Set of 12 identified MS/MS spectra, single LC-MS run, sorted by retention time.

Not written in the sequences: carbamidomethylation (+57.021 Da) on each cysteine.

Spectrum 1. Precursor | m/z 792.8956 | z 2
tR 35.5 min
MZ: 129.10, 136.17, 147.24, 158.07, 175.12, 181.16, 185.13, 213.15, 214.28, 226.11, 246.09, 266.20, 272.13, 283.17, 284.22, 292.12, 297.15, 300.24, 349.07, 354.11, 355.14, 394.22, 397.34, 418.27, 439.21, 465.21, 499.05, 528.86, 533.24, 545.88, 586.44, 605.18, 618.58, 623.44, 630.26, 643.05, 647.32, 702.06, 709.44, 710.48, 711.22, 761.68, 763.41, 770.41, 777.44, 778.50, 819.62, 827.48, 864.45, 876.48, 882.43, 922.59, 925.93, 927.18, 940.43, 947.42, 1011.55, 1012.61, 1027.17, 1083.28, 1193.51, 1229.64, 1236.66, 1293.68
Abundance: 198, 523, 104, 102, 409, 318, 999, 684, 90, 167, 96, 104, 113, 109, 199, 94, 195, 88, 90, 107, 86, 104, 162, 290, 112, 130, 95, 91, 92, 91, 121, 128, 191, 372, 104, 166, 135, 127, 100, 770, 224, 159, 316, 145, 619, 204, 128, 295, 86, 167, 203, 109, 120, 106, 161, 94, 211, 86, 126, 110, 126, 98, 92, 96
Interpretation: YQGPQALGM(ox)PELHK
ID confidence: confident, 99%
Explained peaks: y1 at 147.24, y2 at 284.22, y3 at 397.34, y5 at 623.44, y6 at 770.41, y7 at 827.48, y8 at 940.43, y9 at 1011.55, y11 at 1236.66, y12 at 1293.68, b2 at 292.12, b3 at 349.07, y1-H2O at 129.10, y2-H2O at 266.20, a4 at 418.27, y9 isotope at 1012.61

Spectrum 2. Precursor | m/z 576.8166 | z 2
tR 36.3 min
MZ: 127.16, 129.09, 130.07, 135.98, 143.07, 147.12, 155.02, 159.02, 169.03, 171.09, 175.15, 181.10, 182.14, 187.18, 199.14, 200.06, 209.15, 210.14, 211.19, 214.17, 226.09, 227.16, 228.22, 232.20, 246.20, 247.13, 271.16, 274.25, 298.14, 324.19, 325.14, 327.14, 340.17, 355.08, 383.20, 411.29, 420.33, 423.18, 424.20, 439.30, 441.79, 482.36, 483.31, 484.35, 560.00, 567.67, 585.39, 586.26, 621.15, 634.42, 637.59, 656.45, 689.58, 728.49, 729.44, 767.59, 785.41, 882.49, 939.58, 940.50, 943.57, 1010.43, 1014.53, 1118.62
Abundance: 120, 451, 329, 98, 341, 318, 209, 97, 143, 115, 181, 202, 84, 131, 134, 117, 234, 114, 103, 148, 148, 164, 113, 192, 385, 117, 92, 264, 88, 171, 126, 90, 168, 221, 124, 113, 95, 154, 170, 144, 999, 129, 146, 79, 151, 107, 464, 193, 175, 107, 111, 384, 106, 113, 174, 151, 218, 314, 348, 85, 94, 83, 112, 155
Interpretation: AAAGPEAPELVK
ID confidence: confident, 99%
Explained peaks: y1 at 147.12, y2 at 246.20, y5 at 585.39, y6 at 656.45, y7 at 785.41, y8 at 882.49, y8^2 at 441.79, y9 at 939.58, y10 at 1010.43, b2 at 143.07, b3 at 214.17, b4 at 271.16, y1-H2O at 129.09, a5 at 340.17, prec-H2O^2 at 567.67, y5 isotope at 586.26, y9 isotope at 940.50

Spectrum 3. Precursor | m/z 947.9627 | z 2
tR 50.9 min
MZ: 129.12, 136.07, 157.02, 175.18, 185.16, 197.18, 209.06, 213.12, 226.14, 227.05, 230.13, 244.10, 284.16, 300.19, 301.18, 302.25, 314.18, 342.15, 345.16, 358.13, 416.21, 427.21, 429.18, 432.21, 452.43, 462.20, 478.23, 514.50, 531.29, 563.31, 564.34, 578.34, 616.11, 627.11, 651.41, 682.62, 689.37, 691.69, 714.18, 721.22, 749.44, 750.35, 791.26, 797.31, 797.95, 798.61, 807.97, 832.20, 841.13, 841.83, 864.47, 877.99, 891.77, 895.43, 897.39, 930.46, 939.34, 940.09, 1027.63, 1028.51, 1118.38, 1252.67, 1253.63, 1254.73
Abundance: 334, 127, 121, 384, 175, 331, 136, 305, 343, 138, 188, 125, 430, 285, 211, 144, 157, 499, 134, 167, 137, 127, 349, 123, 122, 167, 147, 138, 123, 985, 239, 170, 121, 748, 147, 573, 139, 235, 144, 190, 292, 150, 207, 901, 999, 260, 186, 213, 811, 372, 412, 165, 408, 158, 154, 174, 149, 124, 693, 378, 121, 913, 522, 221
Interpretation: ITSPDEPKYDADFAAVR
ID confidence: confident, 99%
Explained peaks: y1 at 175.18, y3 at 345.16, y4 at 416.21, y5 at 563.31, y7 at 749.44, y8 at 864.47, y9 at 1027.63, y9^2 at 514.50, y10^2 at 578.34, y11 at 1252.67, y11^2 at 627.11, y14^2 at 797.31, y15^2 at 841.13, y16^2 at 891.77, b3 at 302.25, b2-H2O at 197.18, b3-H2O at 284.16, imm(Y) at 136.07, y5 isotope at 564.34, y7 isotope at 750.35, y9 isotope at 1028.51, y11 isotope at 1253.63

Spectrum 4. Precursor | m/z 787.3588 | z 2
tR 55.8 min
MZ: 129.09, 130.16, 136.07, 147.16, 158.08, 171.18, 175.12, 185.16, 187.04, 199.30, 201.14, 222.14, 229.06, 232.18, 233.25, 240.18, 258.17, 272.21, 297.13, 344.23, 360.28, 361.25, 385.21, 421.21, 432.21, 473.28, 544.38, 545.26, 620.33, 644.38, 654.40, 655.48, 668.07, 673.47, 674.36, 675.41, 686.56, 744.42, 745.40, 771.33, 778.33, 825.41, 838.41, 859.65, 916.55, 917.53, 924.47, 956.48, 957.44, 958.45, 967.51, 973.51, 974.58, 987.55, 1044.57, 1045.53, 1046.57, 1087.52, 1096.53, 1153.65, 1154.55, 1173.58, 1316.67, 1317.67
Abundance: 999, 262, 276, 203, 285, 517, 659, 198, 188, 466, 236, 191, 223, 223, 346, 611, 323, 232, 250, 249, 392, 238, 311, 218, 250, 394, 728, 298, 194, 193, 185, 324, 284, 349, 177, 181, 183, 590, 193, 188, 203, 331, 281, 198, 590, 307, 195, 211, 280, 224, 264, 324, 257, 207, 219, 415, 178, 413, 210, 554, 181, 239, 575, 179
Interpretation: EKYGEEQFMAWR
ID confidence: confident, 98%
Explained peaks: y1 at 175.12, y3 at 432.21, y6 at 838.41, y7 at 967.51, y8 at 1096.53, y9 at 1153.65, y10 at 1316.67, b2 at 258.17, b3 at 421.21, y1-NH3 at 158.08, y2-NH3 at 344.23, b2-H2O at 240.18, prec-H2O^2 at 778.33, imm(Y) at 136.07, y9 isotope at 1154.55, y10 isotope at 1317.67

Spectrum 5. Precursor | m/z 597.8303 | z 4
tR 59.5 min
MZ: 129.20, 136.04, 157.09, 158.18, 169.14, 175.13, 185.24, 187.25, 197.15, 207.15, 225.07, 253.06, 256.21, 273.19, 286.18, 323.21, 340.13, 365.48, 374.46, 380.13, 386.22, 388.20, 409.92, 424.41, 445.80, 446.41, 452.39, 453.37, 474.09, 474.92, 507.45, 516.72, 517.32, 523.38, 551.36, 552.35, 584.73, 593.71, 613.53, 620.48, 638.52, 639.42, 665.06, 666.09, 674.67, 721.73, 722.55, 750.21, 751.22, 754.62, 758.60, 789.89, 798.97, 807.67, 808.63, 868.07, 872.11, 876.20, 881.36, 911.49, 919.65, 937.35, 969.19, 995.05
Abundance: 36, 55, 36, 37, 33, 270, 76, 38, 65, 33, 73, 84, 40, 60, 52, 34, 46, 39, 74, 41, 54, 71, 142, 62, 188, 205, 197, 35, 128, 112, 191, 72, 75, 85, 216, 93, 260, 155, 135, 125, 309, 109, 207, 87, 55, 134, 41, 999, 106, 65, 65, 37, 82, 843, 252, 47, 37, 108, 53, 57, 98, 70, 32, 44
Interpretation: RVPVVSHDGLEADRVELILDR
ID confidence: confident, 99%
Explained peaks: y1 at 175.13, y8^2 at 507.45, y11^2 at 665.06, y12^2 at 721.73, y13^2 at 750.21, y14^2 at 807.67, y15^2 at 876.20, y15^3 at 584.73, y16^2 at 919.65, y16^3 at 613.53, y17^2 at 969.19, b2 at 256.21, b4 at 452.39, b5 at 551.36, b6 at 638.52, b8^2 at 445.80, y1-NH3 at 158.18, y2-NH3 at 273.19, y3-NH3 at 386.22, b6-H2O at 620.48, a1 at 129.20, a5 at 523.38, prec-H2O^4 at 593.71, b4 isotope at 453.37, b5 isotope at 552.35, b6 isotope at 639.42

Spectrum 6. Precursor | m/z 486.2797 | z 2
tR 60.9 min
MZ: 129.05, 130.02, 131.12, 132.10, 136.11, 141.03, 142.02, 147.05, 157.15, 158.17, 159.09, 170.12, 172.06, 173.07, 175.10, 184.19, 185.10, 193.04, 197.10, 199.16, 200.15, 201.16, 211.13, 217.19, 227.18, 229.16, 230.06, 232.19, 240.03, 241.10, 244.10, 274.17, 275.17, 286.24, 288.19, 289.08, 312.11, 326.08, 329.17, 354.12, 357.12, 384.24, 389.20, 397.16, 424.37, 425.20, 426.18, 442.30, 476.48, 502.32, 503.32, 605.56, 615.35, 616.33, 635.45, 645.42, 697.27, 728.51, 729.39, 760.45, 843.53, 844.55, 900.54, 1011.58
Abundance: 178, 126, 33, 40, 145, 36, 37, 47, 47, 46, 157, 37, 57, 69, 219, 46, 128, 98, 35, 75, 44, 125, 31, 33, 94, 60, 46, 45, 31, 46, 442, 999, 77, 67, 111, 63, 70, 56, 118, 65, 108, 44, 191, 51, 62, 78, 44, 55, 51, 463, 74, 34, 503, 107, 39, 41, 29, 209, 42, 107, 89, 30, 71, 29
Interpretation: AGDLLLDVR
ID confidence: confident, 99%
Explained peaks: y1 at 175.10, y2 at 274.17, y3 at 389.20, y4 at 502.32, y5 at 615.35, y6 at 728.51, y7 at 843.53, y8 at 900.54, b2 at 129.05, b3 at 244.10, b4 at 357.12, y1-H2O at 157.15, a4 at 329.17, y4 isotope at 503.32, y5 isotope at 616.33, y6 isotope at 729.39, y7 isotope at 844.55

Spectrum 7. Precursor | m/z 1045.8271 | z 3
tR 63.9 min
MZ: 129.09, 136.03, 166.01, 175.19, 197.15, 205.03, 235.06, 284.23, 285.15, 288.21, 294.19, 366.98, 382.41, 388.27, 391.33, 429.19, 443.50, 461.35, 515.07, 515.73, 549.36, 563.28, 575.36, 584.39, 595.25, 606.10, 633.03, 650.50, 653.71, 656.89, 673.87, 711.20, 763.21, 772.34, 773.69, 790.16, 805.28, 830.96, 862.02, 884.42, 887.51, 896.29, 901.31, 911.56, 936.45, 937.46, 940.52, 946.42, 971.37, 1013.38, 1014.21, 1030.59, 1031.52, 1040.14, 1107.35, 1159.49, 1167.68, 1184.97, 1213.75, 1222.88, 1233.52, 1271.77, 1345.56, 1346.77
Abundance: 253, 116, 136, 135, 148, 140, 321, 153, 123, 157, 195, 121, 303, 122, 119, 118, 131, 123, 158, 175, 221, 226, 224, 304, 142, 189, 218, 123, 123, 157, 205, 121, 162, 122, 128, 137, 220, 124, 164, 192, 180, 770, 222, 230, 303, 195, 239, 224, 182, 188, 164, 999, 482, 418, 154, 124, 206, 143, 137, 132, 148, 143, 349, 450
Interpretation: HRGPDEPGTWPDPDAENPHPEVVLGFNR
ID confidence: fairly confident, 90%
Explained peaks: y1 at 175.19, y9 at 1030.59, y10 at 1167.68, y10^2 at 584.39, y11^2 at 633.03, y14^2 at 790.16, y16^2 at 896.29, y22^2 at 1222.88, b2 at 294.19, b5 at 563.28, b12 at 1345.56, b17^2 at 936.45, b7-NH3 at 772.34, prec-H2O^3 at 1040.14, y9 isotope at 1031.52

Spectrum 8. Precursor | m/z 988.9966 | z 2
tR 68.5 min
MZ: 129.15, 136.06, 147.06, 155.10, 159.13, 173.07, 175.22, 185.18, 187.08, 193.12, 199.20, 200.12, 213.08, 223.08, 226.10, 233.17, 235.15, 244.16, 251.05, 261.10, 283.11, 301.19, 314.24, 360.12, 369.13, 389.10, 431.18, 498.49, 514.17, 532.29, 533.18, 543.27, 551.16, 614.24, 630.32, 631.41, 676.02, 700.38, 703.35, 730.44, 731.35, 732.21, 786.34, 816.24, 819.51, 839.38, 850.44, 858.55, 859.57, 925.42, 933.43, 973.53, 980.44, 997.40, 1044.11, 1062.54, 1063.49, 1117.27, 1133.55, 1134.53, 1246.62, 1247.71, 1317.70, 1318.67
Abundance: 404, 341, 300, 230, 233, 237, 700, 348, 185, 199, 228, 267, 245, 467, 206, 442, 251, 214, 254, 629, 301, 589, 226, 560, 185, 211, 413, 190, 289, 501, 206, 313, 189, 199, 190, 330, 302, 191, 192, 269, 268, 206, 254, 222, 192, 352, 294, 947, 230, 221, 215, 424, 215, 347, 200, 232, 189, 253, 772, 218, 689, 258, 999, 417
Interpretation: AGATPYVALCDGAVVGGGSVR
ID confidence: confident, 99%
Explained peaks: y1 at 175.22, y6 at 532.29, y7 at 631.41, y8 at 730.44, y10 at 858.55, y11 at 973.53, y12 at 1133.55, y13 at 1246.62, y14 at 1317.70, b2 at 129.15, b3 at 200.12, b4 at 301.19, b4-H2O at 283.11, b6-H2O at 543.27, a8 at 703.35, imm(Y) at 136.06, y6 isotope at 533.18, y10 isotope at 859.57, y12 isotope at 1134.53, y14 isotope at 1318.67

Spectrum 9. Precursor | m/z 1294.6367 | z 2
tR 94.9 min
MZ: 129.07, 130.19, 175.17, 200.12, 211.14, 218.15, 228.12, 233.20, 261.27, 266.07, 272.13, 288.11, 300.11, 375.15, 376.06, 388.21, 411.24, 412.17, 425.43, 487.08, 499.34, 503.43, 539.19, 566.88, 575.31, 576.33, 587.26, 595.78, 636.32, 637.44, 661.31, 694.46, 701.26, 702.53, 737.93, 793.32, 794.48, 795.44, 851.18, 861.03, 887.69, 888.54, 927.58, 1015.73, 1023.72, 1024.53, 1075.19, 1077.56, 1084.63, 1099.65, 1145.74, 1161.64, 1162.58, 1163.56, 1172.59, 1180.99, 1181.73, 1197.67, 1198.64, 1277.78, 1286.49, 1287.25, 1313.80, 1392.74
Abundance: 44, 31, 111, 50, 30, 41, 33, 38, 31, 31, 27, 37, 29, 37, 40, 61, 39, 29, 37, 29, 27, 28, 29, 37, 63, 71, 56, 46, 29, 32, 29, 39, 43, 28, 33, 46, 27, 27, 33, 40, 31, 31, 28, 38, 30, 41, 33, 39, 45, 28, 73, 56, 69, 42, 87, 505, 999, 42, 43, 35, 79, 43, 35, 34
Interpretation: IDAPYVRPGLDDDAMAALEAESLR
ID confidence: fairly confident, 90%
Explained peaks: y1 at 175.17, y2 at 288.11, y3 at 375.15, y5 at 575.31, y11 at 1161.64, y22^2 at 1180.99, b3 at 300.11, b11 at 1197.67, b2-H2O at 211.14, a3 at 272.13

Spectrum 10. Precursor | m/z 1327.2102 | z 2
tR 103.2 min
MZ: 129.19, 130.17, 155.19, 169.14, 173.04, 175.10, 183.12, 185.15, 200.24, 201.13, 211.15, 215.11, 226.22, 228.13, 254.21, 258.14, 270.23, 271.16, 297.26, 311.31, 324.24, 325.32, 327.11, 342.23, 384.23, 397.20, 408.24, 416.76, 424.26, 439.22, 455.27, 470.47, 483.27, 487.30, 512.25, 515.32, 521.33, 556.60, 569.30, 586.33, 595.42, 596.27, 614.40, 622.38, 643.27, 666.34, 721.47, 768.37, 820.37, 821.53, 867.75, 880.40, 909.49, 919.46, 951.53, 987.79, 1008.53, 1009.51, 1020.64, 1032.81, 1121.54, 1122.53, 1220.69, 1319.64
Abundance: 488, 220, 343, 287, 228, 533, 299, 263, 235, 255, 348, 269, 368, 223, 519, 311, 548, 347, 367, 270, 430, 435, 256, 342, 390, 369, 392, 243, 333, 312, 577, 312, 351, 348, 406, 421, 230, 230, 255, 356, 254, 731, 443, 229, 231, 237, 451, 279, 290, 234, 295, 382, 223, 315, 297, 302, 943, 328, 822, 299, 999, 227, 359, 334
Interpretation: GVLMGGVPGVAPAEVVVIGAGTAGYNAAR
ID confidence: fairly confident, 90%
Explained peaks: y1 at 175.10, y9 at 880.40, y10 at 951.53, y11 at 1008.53, y12 at 1121.54, y13 at 1220.69, y14 at 1319.64, y22^2 at 1020.64, b3 at 270.23, b6 at 515.32, b7 at 614.40, b9 at 768.37, y2-H2O at 228.13, b7-H2O at 596.27, a2 at 129.19, a6 at 487.30, a7 at 586.33, y11 isotope at 1009.51, y12 isotope at 1122.53

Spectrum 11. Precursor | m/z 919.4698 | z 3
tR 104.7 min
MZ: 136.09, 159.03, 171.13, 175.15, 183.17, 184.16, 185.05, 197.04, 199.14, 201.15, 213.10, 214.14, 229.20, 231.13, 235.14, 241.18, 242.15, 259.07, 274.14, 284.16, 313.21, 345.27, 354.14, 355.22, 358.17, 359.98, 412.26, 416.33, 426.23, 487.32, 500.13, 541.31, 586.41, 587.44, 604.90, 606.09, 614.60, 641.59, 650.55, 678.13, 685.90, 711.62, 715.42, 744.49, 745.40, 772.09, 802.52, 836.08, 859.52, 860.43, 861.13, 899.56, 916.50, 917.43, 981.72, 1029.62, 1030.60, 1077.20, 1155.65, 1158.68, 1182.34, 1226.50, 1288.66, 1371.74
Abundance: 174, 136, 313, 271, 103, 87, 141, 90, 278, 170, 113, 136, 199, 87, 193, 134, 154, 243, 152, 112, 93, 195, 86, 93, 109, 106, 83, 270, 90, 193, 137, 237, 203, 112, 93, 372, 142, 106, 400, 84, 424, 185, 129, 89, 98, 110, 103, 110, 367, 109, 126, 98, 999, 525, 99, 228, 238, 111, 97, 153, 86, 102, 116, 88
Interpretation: VVLGDLNSEATEAAVEELGGSEVAAAVR
ID confidence: confident, 99%
Explained peaks: y1 at 175.15, y2 at 274.14, y3 at 345.27, y4 at 416.33, y5 at 487.32, y6 at 586.41, y7 at 715.42, y8 at 802.52, y9 at 859.52, y10 at 916.50, y11 at 1029.62, y12 at 1158.68, b2 at 199.14, b13^2 at 650.55, b14^2 at 685.90, b22-H2O^2 at 1077.20, a2 at 171.13, a9 or y10-NH3 at 899.56, y9 isotope at 860.43, y10 isotope at 917.43

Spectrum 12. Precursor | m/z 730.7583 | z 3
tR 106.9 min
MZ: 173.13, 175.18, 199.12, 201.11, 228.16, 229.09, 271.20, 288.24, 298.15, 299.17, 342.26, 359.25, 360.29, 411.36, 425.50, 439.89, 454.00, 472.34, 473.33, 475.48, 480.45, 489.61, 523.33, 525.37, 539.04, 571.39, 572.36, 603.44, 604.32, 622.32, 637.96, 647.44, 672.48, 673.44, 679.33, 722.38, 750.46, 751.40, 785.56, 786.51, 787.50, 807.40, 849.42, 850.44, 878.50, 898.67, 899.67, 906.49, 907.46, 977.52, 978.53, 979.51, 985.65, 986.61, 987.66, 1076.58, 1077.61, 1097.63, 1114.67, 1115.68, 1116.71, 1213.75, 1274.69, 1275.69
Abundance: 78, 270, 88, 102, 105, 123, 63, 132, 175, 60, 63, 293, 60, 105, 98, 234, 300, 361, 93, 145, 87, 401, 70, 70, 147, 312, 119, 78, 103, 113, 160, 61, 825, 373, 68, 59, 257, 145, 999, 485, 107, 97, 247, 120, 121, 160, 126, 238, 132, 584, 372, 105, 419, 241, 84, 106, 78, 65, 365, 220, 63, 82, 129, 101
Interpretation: GALGHSVGAVGAVESILTVLALR
ID confidence: confident, 99%
Explained peaks: y1 at 175.18, y2 at 288.24, y3 at 359.25, y4 at 472.34, y5 at 571.39, y6 at 672.48, y7 at 785.56, y8 at 898.67, y9 at 985.65, y10 at 1114.67, y11 at 1213.75, b6 at 523.33, b7 at 622.32, b8 at 679.33, b9 at 750.46, b10 at 849.42, b10^2 at 425.50, b11 at 906.49, b11^2 at 454.00, b12 at 977.52, b12^2 at 489.61, b13 at 1076.58, b13^2 at 539.04, b14^2 at 603.44, y3-NH3 at 342.26, y10-NH3 at 1097.63, b7-H2O at 604.32, b12-H2O^2 at 480.45, b15-H2O at 1274.69, b15-H2O^2 at 637.96, a9 at 722.38, y18^2 or a11 at 878.50, y3 isotope at 360.29, y4 isotope at 473.33, y5 isotope at 572.36, y6 isotope at 673.44, b9 isotope at 751.40, y7 isotope at 786.51, b10 isotope at 850.44, b11 isotope at 907.46, b12 isotope at 978.53, y9 isotope at 986.61, b13 isotope at 1077.61, y10 isotope at 1115.68, b15-H2O isotope at 1275.69

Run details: The sample derives from Mycolicibacterium smegmatis. The sample: material: whole cells; medium: Middlebrook 7H9; time: mid-exponential phase (OD600 0.8); genotype: nagA deletion mutant. Digestion enzyme: trypsin. The instrument was Orbitrap Fusion. Fragment m/z values are accurate only to about 0.5.